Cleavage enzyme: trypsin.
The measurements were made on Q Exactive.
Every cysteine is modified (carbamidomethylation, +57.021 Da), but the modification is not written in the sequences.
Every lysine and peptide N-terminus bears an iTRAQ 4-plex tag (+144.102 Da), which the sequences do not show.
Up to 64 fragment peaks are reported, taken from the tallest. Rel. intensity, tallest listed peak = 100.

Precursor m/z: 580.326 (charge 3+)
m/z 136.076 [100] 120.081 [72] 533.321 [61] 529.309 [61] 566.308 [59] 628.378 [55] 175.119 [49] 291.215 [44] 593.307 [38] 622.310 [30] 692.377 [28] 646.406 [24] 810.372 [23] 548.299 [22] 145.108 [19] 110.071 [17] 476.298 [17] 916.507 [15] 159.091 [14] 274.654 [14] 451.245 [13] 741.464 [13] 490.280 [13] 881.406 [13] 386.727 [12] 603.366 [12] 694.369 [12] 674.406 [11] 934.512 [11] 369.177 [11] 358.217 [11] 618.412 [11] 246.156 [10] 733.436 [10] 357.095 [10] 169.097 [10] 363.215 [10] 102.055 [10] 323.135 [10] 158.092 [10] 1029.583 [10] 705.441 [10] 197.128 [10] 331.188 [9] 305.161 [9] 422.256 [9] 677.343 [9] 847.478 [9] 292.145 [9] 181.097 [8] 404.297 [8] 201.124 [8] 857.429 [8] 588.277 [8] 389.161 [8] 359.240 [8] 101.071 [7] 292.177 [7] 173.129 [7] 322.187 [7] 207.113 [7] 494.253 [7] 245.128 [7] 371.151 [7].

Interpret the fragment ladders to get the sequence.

The precursor ion at m/z 580.326 carries charge 3+, so its neutral mass is 1737.956 Da.

y series, read from the C-terminus, starting from water plus a proton (19.018):
y1 175.119: +156.101 = R
y2 246.156: +71.037 = A
y3 359.240: +113.084 = L/I
y5 593.307: +234.067 = tentatively M(+15.99) + S, order unknown
y6 692.377: +99.070 = V
End of the y ladder to MH+: 1046.59 = a gap that this step does not resolve

b ions read from the N-terminal end; the starting point is a proton (1.007):
b1 292.177: +291.170 = F with the terminal +144.10
b2 363.215: +71.038 = A
b3 476.298: +113.083 = L/I
b4 533.321: +57.023 = G
b5 646.406: +113.085 = L/I
b6 733.436: +87.030 = S
b(n) 847.478: +114.042 = maybe N, or G + G
b(n) 934.512: +87.034 = S

From b 934.512, y 692.377 and the neutral mass: 113.08 = L/I

That gives FALGLS{114.042}SLV{234.067}LAR; these steps do not settle the rest. Each L may be isoleucine.

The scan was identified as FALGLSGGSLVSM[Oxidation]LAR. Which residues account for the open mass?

- GG: calculated 114.043, observed 114.042
- SM[Oxidation]: calculated 234.067, observed 234.067
The peptide's calculated mass is 1737.957 Da.

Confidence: confident, 99%
Peak identities: 120.081 immonium F | 533.321 b4 | 529.309 y5-CH4SO | 628.378 y6-CH4SO | 175.119 y1 | 593.307 y5 | 692.377 y6 | 646.406 b5 | 145.108 cleaved tag | 476.298 b3 | 916.507 b9-H2O | 741.464 y7-CH4SO | 934.512 b9 | 618.412 a5 | 246.156 y2 | 733.436 b6 | 363.215 b2 | 158.092 y1-NH3 | 1029.583 b10-H2O | 705.441 a6 | 847.478 b8 | 359.240 y3 | 292.177 b1 | 245.128 y4-NH3++